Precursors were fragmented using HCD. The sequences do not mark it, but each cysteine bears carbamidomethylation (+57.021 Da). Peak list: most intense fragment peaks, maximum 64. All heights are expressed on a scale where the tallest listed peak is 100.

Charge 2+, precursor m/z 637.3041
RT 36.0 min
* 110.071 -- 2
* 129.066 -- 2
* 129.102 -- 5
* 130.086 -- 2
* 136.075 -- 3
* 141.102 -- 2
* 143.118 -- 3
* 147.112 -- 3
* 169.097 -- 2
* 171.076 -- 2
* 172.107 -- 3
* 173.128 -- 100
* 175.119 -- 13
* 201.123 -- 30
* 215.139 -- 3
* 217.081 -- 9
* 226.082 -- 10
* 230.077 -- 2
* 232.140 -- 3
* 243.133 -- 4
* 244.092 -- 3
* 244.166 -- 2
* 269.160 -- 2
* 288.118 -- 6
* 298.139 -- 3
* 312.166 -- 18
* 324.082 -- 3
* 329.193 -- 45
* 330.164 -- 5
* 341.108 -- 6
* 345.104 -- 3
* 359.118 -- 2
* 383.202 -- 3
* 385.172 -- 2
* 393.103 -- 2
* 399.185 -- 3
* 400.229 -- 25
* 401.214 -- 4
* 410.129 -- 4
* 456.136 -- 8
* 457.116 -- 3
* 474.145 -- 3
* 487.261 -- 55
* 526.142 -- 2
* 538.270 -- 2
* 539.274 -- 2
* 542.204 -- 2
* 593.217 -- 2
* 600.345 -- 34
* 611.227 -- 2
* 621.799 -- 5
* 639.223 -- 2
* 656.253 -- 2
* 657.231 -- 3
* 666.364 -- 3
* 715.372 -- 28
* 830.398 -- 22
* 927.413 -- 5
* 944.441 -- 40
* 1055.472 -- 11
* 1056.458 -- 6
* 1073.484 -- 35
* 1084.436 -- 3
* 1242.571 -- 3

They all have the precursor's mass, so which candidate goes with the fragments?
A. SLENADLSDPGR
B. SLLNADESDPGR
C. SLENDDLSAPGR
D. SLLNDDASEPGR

C

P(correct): 99%
Ions assigned:
m/z 141.10: int(AP-28)
m/z 169.10: int(AP)
m/z 173.13: a2
m/z 175.12: y1
m/z 201.12: b2
m/z 215.14: int(LE-28)
m/z 226.08: int(EN-18)
m/z 230.08: int(ND)
m/z 232.14: y2
m/z 243.13: int(LE)
m/z 244.09: int(EN)
m/z 312.17: y3-17
m/z 329.19: y3
m/z 330.16: b3
m/z 341.11: int(END-18)
m/z 345.10: int(NDD)
m/z 359.12: int(END)
m/z 383.20: y4-17
m/z 400.23: y4
m/z 474.15: int(ENDD)
m/z 487.26: y5
m/z 542.20: b5-17
m/z 600.35: y6
m/z 656.25: b6-18
m/z 657.23: b6-17
m/z 715.37: y7
m/z 830.40: y8
m/z 944.44: y9
m/z 1055.47: y10-18
m/z 1056.46: y10-17
m/z 1073.48: y10